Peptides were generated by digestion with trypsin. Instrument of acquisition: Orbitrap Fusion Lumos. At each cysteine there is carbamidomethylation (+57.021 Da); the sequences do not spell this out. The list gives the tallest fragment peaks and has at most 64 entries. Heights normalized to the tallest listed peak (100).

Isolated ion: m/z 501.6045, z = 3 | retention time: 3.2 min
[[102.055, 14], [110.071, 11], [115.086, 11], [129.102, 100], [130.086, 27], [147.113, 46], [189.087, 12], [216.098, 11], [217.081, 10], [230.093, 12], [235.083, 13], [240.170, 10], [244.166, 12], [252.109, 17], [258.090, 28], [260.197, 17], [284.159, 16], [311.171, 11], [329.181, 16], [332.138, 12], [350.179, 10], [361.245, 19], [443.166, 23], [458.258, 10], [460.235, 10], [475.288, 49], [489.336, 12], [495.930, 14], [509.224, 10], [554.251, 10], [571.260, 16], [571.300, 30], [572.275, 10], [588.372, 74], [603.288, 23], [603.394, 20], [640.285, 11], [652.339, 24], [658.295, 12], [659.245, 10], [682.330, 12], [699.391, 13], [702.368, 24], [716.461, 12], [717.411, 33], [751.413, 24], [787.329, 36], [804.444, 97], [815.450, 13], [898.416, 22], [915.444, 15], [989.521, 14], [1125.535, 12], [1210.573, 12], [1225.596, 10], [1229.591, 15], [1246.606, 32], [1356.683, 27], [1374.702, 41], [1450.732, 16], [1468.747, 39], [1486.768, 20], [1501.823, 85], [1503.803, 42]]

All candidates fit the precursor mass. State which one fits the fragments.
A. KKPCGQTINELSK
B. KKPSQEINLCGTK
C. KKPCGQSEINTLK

Answer: C (KKPCGQSEINTLK). Per candidate, the matched b and y ions number 9 for A, 5 for B and 15 for C.

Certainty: very strong
Marked peaks:
129.102 b2++
804.444 y7
588.372 y5
475.288 y4
147.113 y1
1374.702 y12
717.411 y6
1246.606 y11
571.300 b5
258.090 int. PC
130.086 y1-NH3
1356.683 b12
898.416 b8-NH3
361.245 y3
260.197 y2
329.181 int. INT
1229.591 y11-NH3
915.444 b8
989.521 y9
102.055 immonium E
495.930 parent-NH3+++
699.391 y6-H2O
189.087 int. SE-CO
682.330 b6-NH3
1125.535 b10-NH3
216.098 int. QS
311.171 int. INT-H2O
350.179 b6++
659.245 int. PCGQSE
1225.596 b11-H2O
458.258 y4-NH3
217.081 int. SE
240.170 b2-NH3